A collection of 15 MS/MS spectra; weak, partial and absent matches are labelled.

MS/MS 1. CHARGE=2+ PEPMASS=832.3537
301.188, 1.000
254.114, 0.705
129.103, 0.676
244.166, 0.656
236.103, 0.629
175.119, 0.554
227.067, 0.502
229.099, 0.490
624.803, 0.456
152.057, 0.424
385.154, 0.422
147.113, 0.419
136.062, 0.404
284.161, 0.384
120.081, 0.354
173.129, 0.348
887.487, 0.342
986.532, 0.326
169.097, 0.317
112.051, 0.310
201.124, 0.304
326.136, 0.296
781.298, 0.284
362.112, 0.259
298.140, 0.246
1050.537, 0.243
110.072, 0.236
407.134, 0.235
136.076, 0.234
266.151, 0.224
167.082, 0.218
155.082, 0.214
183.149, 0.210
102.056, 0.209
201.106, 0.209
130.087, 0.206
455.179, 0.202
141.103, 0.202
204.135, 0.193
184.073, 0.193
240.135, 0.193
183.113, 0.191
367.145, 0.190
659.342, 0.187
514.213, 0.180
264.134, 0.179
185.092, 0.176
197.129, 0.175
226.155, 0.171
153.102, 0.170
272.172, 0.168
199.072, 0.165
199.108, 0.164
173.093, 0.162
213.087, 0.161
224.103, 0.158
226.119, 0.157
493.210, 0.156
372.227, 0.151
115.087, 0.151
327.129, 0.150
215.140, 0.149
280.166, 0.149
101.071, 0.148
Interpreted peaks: 147.113 [y(1) +K], 204.135 [y(2) +G], 301.188 [y(3) +P], 372.227 [y(4) +A], 1050.537 [y(10)], 129.103 [y(1)-18], 130.087 [y(1)-17], 284.161 [y(3)-17], 986.532 [y(10)-64], 254.114 [b(3)-98], 385.154 [b(4)-98], 226.119 [int APG], 493.210 [int PTFM[+15.9949]], 120.081 [F immonium]
What it could be:
* SS[+79.9663]PMMPTFM[+15.9949]VSAPGK (possible)
* S[+79.9663]SPMMPTFM[+15.9949]VSAPGK (unlikely)
The doubt is over which residue is modified.

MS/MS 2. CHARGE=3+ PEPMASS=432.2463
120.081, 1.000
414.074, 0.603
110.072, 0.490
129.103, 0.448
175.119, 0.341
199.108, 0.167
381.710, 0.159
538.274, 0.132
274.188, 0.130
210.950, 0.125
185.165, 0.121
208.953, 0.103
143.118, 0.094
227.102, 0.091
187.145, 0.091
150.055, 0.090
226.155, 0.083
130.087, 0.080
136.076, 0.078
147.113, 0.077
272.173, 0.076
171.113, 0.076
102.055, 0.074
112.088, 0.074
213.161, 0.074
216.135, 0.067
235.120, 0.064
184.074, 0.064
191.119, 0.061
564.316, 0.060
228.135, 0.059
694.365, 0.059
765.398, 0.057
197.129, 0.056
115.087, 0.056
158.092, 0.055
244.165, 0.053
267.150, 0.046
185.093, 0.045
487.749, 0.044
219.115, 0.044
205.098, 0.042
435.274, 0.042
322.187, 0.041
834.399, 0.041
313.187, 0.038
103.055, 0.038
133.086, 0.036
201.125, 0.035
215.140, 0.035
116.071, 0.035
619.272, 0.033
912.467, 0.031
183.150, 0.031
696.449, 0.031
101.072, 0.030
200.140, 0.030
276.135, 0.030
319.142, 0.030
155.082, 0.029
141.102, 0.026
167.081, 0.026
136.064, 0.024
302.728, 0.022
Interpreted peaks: 175.119 [y(1) +R], 538.274 [y(4) +PHE], 694.365 [y(6) +GV], 765.398 [y(7) +A], 912.467 [y(8) +F], 213.161 [b(2) +LV], 158.092 [y(1)-17], 185.165 [a(2)], 228.135 [int AGV], 276.135 [int FAG], 102.055 [E immonium], 110.072 [H immonium], 112.088 [R-17 immonium], 120.081 [F immonium]
What it could be:
* LVVAFAGVPHER (confident)

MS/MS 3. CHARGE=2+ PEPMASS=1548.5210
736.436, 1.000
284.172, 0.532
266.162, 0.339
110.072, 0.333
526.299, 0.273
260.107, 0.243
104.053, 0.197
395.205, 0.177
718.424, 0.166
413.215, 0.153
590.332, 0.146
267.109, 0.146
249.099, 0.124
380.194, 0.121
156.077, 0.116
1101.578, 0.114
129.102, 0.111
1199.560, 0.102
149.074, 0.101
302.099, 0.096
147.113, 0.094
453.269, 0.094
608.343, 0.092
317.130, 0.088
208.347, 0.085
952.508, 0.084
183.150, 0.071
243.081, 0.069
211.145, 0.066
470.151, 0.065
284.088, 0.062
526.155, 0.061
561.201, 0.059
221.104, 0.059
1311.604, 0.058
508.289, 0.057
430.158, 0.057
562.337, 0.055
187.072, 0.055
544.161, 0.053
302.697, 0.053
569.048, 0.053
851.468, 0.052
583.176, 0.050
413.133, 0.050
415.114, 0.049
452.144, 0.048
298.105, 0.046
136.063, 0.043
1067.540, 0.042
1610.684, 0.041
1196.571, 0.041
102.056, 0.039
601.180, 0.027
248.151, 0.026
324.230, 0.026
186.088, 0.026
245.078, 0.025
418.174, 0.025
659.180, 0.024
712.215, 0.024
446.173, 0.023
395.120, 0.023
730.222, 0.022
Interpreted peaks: 147.113 [y(1) +K], 284.172 [y(2) +H], 413.215 [y(3) +E], 526.299 [y(4) +L], 736.436 [y(6) +PI], 851.468 [y(7) +D], 952.508 [y(8) +T], 1067.540 [y(9) +D], 1196.571 [y(10) +E], 1311.604 [y(11) +D], 260.107 [b(2) +MQ], 317.130 [b(3) +G], 446.173 [b(4) +E], 561.201 [b(5) +D], 129.102 [y(1)-18], 266.162 [y(2)-18], 395.205 [y(3)-18], 508.289 [y(4)-18], 718.424 [y(6)-18], 1610.684 [y(14)-98], 243.081 [b(2)-17], 418.174 [a(4)], 183.150 [int PI-28], 186.088 [int QG], 187.072 [int GE], 211.145 [int PI], 245.078 [int ED], 249.099 [int EH-18], 267.109 [int EH], 284.088 [int GED-18], 302.099 [int GED], 324.230 [int PIL], 380.194 [int LEH], 430.158 [int QGED], 453.269 [int PILE], 590.332 [int PILEH], 102.056 [E immonium], 104.053 [M immonium], 110.072 [H immonium]
What it could be:
* MQGEDGEDS[+79.9663]DDEDS[+79.9663]DDEDTDPILEHK (confident)

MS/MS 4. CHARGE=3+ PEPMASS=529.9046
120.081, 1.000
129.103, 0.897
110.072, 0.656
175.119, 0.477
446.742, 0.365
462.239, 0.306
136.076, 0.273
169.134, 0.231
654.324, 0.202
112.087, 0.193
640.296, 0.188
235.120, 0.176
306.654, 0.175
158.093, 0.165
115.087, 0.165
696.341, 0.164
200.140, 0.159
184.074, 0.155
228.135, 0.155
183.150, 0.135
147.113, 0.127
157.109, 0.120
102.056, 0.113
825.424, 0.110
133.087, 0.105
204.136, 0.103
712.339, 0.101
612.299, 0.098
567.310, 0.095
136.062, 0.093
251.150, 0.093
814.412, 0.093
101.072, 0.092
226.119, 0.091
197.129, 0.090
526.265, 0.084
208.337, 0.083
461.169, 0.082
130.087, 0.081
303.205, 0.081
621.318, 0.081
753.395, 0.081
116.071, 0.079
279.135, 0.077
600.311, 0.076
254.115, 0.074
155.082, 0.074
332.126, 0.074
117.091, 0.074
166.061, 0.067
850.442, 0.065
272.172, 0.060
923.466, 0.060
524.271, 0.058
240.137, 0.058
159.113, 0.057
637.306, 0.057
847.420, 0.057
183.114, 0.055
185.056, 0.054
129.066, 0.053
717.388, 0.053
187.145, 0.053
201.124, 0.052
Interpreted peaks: 175.119 [y(1) +R], 526.265 [y(4) +TYS], 654.324 [y(5) +Q], 753.395 [y(6) +V], 850.442 [y(7) +P], 157.109 [y(1)-18], 158.093 [y(1)-17], 637.306 [y(5)-17], 640.296 [b(6)-98], 101.072 [Q immonium], 110.072 [H immonium], 112.087 [R-17 immonium], 136.076 [Y immonium]
What it could be:
* GRGYS[+79.9663]HPVQTYSR (probable)

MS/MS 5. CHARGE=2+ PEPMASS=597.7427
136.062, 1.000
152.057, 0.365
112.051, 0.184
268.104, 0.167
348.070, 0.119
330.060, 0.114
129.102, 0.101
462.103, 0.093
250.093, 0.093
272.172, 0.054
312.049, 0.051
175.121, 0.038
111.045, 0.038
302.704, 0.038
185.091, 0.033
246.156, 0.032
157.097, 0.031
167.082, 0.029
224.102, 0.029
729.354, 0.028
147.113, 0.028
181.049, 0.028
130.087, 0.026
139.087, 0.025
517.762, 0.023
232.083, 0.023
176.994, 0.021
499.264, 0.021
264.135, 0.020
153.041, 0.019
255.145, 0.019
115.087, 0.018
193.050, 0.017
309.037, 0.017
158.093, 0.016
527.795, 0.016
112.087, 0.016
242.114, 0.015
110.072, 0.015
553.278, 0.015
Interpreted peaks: 175.121 [y(1) +R], 246.156 [y(2) +A], 729.354 [y(7)], 158.093 [y(1)-17], 264.135 [y(5)-18^2], 112.087 [R-17 immonium]
What it could be:
* SNS[+79.9663]PPSSPDAR (likely)
* S[+79.9663]NSPPSSPDAR (unlikely)
The doubt is over which residue is modified.

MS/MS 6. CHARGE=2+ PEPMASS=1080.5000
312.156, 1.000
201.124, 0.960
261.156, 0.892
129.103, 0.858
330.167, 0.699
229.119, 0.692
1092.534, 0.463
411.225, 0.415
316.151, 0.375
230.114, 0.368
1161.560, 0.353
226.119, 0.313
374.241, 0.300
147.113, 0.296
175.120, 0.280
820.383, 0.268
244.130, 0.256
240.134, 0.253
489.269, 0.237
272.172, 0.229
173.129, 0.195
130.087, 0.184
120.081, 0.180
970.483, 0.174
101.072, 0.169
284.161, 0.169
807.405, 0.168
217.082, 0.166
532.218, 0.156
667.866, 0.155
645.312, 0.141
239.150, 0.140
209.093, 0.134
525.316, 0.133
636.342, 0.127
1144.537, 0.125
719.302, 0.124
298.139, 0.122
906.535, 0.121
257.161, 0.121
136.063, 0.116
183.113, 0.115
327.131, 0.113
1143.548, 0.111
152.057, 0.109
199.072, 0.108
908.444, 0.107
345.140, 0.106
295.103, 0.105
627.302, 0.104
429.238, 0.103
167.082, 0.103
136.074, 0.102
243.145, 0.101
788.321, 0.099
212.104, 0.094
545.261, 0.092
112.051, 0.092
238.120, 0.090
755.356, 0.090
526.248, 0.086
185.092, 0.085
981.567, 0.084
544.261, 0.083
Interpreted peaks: 147.113 [y(1) +K], 261.156 [y(2) +N], 374.241 [y(3) +I], 489.269 [y(4) +D], 636.342 [y(5) +F], 807.405 [y(7) +GN], 908.444 [y(8) +T], 1092.534 [y(10) +PS], 229.119 [b(2) +DL], 330.167 [b(3) +T], 429.238 [b(4) +V], 544.261 [b(5) +D], 645.312 [b(6) +T], 129.103 [y(1)-18], 130.087 [y(1)-17], 243.145 [y(2)-18], 244.130 [y(2)-17], 1161.560 [y(11)-98], 312.156 [b(3)-18], 411.225 [b(4)-18], 526.248 [b(5)-18], 627.302 [b(6)-18], 755.356 [b(7)-18], 970.483 [b(9)-98], 201.124 [a(2)], 167.082 [int PS-18], 185.092 [int PS], 199.072 [int DT-18], 212.104 [int TQ-18], 217.082 [int DT], 230.114 [int TQ], 257.161 [int QK], 298.139 [int TVD-18], 316.151 [int TVD], 327.131 [int DTQ-18], 345.140 [int DTQ], 101.072 [Q immonium], 120.081 [F immonium]
What it could be:
* DLTVDTQKS[+79.9663]PSTGNFDINK (confident)

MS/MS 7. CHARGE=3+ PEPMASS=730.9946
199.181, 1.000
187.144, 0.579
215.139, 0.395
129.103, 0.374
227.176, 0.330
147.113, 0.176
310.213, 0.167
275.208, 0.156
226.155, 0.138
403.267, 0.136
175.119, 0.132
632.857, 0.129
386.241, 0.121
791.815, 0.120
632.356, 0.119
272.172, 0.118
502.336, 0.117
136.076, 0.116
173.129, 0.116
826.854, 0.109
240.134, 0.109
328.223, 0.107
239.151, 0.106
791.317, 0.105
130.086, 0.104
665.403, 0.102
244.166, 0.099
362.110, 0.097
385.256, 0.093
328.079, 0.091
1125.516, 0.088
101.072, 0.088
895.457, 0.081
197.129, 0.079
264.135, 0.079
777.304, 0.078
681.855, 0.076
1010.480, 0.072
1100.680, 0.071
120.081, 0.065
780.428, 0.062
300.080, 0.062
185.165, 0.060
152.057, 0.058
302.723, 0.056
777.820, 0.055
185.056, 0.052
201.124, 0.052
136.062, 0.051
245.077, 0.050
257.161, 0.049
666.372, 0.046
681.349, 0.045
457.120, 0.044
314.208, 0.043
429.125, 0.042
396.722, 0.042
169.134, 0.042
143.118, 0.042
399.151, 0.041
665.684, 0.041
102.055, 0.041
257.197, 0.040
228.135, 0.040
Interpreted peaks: 147.113 [y(1) +K], 275.208 [y(2) +K], 403.267 [y(3) +Q], 502.336 [y(4) +V], 665.403 [y(5) +Y], 780.428 [y(6) +D], 895.457 [y(7) +D], 1010.480 [y(8) +D], 1125.516 [y(9) +D], 227.176 [b(2) +II], 328.223 [b(3) +T], 129.103 [y(1)-18], 130.086 [y(1)-17], 257.197 [y(2)-18], 385.256 [y(3)-18], 386.241 [y(3)-17], 826.854 [y(14)-98^2], 310.213 [b(3)-18], 199.181 [a(2)], 187.144 [int IT-28], 197.129 [int IT-18], 215.139 [int IT], 228.135 [int VQ], 245.077 [int DE], 257.161 [int QK], 314.208 [int TLV], 101.072 [Q immonium], 102.055 [E immonium], 136.076 [Y immonium]
What it could be:
* IITLVS[+79.9663]DDEDDDDYVQKK (confident)

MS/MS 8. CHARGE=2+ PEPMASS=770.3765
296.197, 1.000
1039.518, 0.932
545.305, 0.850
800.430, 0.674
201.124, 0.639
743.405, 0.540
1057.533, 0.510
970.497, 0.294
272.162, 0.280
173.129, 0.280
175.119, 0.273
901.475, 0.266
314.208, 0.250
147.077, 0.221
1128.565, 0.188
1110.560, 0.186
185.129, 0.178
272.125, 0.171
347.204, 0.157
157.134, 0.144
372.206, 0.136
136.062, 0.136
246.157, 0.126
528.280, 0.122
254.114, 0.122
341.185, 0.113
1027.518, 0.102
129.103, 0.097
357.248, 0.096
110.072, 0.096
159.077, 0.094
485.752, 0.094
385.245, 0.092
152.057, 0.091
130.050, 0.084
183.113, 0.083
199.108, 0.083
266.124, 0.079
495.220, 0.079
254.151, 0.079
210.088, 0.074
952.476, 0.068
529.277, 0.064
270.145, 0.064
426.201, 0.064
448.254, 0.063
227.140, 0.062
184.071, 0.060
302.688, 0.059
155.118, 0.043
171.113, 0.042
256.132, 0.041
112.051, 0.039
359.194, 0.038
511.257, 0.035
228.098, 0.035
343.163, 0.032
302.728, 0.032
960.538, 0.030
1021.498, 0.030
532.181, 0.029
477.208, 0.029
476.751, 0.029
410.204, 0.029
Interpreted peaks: 175.119 [y(1) +R], 246.157 [y(2) +A], 347.204 [y(3) +T], 448.254 [y(4) +T], 545.305 [y(5) +P], 743.405 [y(7) +PT], 372.206 [y(7)^2], 800.430 [y(8) +G], 901.475 [y(9) +T], 201.124 [b(2) +LS], 314.208 [b(3) +L], 385.245 [b(4) +A], 528.280 [y(5)-17], 970.497 [y(10)-98], 485.752 [y(10)-98^2], 1057.533 [y(11)-98], 1128.565 [y(12)-98], 183.113 [b(2)-18], 296.197 [b(3)-18], 173.129 [a(2)], 357.248 [a(4)], 157.134 [int LA-28], 159.077 [int AS], 171.113 [int PT-28], 185.129 [int LA], 199.108 [int PT], 254.151 [int SLA-18], 256.132 [int TGP], 272.162 [int SLA], 359.194 [int SLAS]
What it could be:
* LSLASS[+79.9663]TGPTPTTAR (probable)

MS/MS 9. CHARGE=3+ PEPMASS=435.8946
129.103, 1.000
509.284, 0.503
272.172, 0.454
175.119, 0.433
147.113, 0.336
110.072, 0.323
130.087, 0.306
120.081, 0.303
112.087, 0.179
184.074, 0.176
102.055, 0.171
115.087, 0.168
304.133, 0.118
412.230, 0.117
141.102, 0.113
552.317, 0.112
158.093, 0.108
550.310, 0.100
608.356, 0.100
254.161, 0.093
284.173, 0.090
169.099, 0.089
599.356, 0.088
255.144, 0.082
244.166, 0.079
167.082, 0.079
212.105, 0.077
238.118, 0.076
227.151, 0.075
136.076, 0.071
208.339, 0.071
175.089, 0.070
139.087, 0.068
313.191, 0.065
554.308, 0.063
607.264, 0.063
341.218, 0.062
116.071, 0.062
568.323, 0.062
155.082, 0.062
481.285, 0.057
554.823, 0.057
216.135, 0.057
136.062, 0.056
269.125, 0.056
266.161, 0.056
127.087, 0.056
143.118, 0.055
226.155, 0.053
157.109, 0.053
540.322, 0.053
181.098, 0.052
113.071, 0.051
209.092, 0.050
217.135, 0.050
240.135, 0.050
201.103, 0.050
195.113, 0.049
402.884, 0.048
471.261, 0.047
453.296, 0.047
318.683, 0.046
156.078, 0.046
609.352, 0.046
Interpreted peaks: 175.119 [y(1) +R], 272.172 [y(2) +P], 607.264 [y(5) +PAS[+79.9663]], 304.133 [y(5)^2], 471.261 [b(5)], 599.356 [b(6) +K], 157.109 [y(1)-18], 158.093 [y(1)-17], 254.161 [y(2)-18], 255.144 [y(2)-17], 412.230 [y(4)-98], 509.284 [y(5)-98], 608.356 [y(6)-98], 313.191 [int PSK], 112.087 [R-17 immonium]
What it could be:
* KTGPSKVPAS[+79.9663]PR picked at isotope +1 (possible)
* NKRPAS[+79.9663]PAASVK (unlikely)
The fragments do not clearly separate these candidates.

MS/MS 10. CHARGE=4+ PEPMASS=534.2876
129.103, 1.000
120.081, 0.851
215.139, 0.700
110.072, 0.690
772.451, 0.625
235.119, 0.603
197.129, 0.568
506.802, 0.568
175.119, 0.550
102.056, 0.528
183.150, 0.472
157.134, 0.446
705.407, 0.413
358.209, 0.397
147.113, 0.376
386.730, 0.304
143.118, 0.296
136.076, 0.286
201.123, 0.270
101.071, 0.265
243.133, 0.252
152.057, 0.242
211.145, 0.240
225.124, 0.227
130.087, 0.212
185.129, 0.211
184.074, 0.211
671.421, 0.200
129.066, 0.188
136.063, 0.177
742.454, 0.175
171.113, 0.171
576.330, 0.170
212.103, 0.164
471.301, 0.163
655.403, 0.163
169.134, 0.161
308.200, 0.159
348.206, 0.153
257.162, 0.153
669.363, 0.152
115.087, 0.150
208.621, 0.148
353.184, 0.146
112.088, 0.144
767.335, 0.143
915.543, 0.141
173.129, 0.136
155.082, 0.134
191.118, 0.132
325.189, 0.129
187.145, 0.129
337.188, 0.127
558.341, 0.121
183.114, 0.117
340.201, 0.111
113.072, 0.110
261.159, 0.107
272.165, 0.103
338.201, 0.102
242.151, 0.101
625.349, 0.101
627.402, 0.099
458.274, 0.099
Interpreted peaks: 147.113 [y(1) +K], 261.159 [y(2) +N], 358.209 [y(3) +P], 705.407 [y(6) +PHL], 915.543 [y(8) +PI], 458.274 [y(8)^2], 506.802 [y(9)^2 +P], 338.201 [y(9)^3], 257.162 [b(2) +KQ], 767.335 [b(6)], 129.103 [y(1)-18], 130.087 [y(1)-17], 340.201 [y(3)-18], 120.081 [b(2)-18^2], 308.200 [int LPP], 325.189 [int LPN], 348.206 [int IPH], 558.341 [int PIPHL], 101.071 [Q immonium], 102.056 [E immonium], 110.072 [H immonium]
What it could be:
* KQS[+79.9663]ITELELPPIPHLPNK (possible)
* KQSIT[+79.9663]ELELPPIPHLPNK (unlikely)
The doubt is over which residue is modified.

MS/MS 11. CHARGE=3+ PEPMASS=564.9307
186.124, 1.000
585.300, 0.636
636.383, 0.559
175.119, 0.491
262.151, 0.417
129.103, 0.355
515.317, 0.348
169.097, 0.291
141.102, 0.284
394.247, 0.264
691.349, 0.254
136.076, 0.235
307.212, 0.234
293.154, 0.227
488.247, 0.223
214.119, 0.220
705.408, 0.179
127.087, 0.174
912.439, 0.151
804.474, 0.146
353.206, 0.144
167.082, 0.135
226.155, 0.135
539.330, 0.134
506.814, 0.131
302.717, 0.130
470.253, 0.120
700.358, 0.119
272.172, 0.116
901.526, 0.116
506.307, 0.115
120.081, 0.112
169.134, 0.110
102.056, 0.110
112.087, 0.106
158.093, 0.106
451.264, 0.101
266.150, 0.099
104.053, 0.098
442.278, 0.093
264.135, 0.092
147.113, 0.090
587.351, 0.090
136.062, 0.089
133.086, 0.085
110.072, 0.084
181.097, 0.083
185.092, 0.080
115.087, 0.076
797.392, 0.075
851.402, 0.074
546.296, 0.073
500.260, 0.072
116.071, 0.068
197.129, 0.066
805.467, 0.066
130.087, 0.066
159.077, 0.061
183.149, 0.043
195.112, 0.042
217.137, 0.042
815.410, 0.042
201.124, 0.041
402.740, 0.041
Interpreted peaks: 175.119 [y(1) +R], 262.151 [y(2) +S], 488.247 [y(4) +PE], 585.300 [y(5) +P], 293.154 [y(5)^2], 912.439 [y(8) +PTE], 214.119 [b(2) +NV], 158.093 [y(1)-17], 691.349 [y(12)-98^2], 186.124 [a(2)], 102.056 [E immonium], 104.053 [M immonium], 112.087 [R-17 immonium]
What it could be:
* NVMIRS[+79.9663]PTEPPESR (probable)
* NVMIRSPT[+79.9663]EPPESR (unlikely)
The doubt is over which residue is modified.

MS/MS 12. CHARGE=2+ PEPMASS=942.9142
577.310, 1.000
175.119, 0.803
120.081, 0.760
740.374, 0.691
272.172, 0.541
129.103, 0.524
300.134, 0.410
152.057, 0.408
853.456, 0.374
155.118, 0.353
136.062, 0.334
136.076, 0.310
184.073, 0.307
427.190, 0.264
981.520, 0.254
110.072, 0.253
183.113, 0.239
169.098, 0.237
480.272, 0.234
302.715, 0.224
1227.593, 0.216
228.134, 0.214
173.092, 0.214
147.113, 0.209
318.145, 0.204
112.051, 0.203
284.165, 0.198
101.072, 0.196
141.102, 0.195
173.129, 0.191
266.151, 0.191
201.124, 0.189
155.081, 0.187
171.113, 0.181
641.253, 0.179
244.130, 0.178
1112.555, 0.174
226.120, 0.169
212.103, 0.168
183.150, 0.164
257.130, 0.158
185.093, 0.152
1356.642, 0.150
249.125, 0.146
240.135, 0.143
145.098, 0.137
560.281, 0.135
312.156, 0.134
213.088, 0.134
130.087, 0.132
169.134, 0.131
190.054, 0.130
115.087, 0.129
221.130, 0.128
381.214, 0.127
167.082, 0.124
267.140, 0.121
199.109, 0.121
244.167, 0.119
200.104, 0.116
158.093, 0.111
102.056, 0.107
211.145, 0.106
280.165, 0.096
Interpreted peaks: 175.119 [y(1) +R], 577.310 [y(5)], 740.374 [y(6) +Y], 853.456 [y(7) +I], 981.520 [y(8) +Q], 1112.555 [y(9) +M], 1227.593 [y(10) +D], 1356.642 [y(11) +E], 249.125 [b(2) +FT], 158.093 [y(1)-17], 318.145 [b(3)-98], 560.281 [b(5)-98], 221.130 [a(2)], 101.072 [Q immonium], 102.056 [E immonium], 120.081 [F immonium], 136.076 [Y immonium]
What it could be:
* FTS[+79.9663]IEDMQIYPASFR (probable)

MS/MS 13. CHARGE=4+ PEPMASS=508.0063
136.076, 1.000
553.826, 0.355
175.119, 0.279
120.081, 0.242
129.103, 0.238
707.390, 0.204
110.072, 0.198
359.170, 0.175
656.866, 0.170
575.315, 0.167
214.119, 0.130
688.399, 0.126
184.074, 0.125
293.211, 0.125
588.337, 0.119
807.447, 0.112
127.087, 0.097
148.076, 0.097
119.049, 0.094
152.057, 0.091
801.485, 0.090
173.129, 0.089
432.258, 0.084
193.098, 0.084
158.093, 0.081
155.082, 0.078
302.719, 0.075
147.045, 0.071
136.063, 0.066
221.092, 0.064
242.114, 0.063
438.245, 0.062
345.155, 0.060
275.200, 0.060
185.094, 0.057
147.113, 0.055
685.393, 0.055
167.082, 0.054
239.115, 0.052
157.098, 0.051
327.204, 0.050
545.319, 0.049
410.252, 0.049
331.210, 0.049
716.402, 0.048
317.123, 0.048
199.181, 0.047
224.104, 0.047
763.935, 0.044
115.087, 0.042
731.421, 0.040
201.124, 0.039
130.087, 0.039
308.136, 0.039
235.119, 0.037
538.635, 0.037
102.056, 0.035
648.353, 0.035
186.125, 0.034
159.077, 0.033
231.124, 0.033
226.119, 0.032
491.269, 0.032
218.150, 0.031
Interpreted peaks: 175.119 [y(1) +R], 331.210 [y(3) +GV], 432.258 [y(4) +T], 588.337 [y(6) +GV], 685.393 [y(7) +P], 553.826 [y(11)^2], 221.092 [b(2) +YG], 158.093 [y(1)-17], 545.319 [y(11)-17^2], 656.866 [y(13)-98^2], 707.390 [y(14)-98^2], 763.935 [y(15)-98^2], 807.447 [y(16)-98^2], 193.098 [a(2)], 127.087 [int GP-28], 129.103 [int GV-28], 155.082 [int GP], 157.098 [int GV], 159.077 [int TG], 167.082 [int PS-18], 173.129 [int SI-28], 185.094 [int PS], 201.124 [int SI], 224.104 [int GPS-18], 226.119 [int APG], 239.115 [int TH], 242.114 [int GPS], 110.072 [H immonium], 136.076 [Y immonium]
What it could be:
* YGPSITHS[+79.9663]PPRAPGVTGVR (probable)

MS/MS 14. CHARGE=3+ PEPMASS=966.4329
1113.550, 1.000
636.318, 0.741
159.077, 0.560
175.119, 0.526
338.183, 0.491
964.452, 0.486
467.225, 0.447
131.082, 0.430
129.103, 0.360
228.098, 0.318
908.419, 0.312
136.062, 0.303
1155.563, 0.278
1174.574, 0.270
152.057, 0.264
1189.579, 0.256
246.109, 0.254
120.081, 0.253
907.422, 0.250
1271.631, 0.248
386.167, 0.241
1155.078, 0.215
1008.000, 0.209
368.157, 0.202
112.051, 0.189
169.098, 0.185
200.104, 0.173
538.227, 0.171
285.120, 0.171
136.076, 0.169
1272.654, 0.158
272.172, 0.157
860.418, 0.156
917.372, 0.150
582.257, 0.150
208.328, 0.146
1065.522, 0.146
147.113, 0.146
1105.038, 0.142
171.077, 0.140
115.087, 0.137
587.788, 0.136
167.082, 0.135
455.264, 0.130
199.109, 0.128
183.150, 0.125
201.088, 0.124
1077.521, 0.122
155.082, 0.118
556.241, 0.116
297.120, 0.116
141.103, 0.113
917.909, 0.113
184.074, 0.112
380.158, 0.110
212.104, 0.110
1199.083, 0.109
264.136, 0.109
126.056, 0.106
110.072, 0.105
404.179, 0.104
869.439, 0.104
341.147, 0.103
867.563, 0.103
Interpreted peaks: 175.119 [y(1) +R], 338.183 [y(2) +Y], 467.225 [y(3) +E], 582.257 [y(4) +D], 907.422 [y(7) +PVE], 964.452 [y(8) +G], 1077.521 [y(9) +L], 1174.574 [y(10) +P], 587.788 [y(10)^2], 1271.631 [y(11) +P], 636.318 [y(11)^2], 1008.000 [y(19)^2], 1113.550 [y(21)^2 +PN], 159.077 [b(2) +SA], 246.109 [b(3) +S], 404.179 [b(5) +GT], 1105.038 [y(21)-17^2], 1155.078 [y(22)-98^2], 228.098 [b(3)-18], 285.120 [b(4)-18], 386.167 [b(5)-18], 131.082 [a(2)], 141.103 [int PA-28], 155.082 [int GP], 169.098 [int PA], 199.109 [int TP], 212.104 [int PN], 136.076 [Y immonium]
What it could be:
* SASGTST[+79.9663]PNSGSSRPATPPLGPVEDEYR (probable)
* SASGTS[+79.9663]TPNSGSSRPATPPLGPVEDEYR (unlikely)
The doubt is over which residue is modified.

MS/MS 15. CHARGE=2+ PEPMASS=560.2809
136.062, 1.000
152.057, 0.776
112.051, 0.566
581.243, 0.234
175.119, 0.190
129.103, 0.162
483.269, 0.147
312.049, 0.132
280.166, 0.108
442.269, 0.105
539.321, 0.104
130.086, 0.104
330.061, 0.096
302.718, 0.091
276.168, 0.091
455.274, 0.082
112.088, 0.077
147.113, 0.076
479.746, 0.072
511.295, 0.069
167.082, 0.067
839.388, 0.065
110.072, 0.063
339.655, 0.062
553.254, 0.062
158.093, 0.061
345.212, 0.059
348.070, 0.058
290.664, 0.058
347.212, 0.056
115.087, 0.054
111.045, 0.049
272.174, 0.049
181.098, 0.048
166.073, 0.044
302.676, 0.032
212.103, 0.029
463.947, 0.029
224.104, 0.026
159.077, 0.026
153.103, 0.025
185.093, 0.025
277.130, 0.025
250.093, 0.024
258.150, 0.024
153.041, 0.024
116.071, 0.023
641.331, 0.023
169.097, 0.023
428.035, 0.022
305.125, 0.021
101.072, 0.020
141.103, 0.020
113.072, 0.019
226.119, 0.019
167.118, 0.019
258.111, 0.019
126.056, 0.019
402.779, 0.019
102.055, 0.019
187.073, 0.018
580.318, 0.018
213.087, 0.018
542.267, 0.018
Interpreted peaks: 147.113 [y(1) +K], 345.212 [y(3) +PT], 442.269 [y(4) +P], 539.321 [y(5) +P], 581.243 [b(5)], 339.655 [b(6)^2 +P], 129.103 [y(1)-18], 130.086 [y(1)-17], 483.269 [b(5)-98], 580.318 [b(6)-98], 290.664 [b(6)-98^2], 553.254 [a(5)], 511.295 [precursor-98^2], 112.088 [R-17 immonium]
What it could be:
* RTS[+79.9663]GVPPPTK (possible)
* RT[+79.9663]SGVPPPTK (unlikely)
The doubt is over which residue is modified.

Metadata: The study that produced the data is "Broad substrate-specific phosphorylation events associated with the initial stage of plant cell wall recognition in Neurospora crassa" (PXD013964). Sample source (organism): Neurospora crassa. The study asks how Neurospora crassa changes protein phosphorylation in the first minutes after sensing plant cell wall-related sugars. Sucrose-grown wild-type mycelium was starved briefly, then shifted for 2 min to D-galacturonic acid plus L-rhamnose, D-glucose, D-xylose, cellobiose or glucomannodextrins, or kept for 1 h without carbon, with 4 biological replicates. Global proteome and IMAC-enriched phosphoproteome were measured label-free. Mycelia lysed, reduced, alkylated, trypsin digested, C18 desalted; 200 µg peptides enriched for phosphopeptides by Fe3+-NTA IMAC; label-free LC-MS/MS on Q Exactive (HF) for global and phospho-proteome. Peptides were produced with trypsin as the protease.